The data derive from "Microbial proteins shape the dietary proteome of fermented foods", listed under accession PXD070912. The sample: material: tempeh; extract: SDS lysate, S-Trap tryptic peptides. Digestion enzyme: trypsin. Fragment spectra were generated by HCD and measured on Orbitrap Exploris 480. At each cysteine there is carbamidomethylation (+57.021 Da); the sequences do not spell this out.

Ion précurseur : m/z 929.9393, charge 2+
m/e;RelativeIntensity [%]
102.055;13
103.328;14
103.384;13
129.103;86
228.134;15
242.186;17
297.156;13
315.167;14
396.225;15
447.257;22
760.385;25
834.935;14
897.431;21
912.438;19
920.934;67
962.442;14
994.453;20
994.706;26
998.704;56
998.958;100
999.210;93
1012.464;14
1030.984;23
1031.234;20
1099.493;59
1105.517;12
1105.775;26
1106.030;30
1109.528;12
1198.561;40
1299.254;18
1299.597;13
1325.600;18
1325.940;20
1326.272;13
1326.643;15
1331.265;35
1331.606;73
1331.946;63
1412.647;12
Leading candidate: ESTTNKVSDYATDTAQK - 90%
PTMs: none
Elemental formula: C76H123N21O33
Theoretical neutral mass: 1857.8592 Da
Error: +2.6 ppm
Explained intensity: 32%
Order not shown by the fragments: E1-K6, Y10-D13, T14-K17
Identified fragments: 129.103 -> y1-H2O+, 920.934 -> p-H2O++, 1099.493 -> y10+, 1198.561 -> y11+, 760.385 -> b7+, 447.257 -> y4+, 897.431 -> y8+, 994.453 -> y9-H2O+, 1012.464 -> y9+, 962.442 -> b9+, 102.055 -> a1+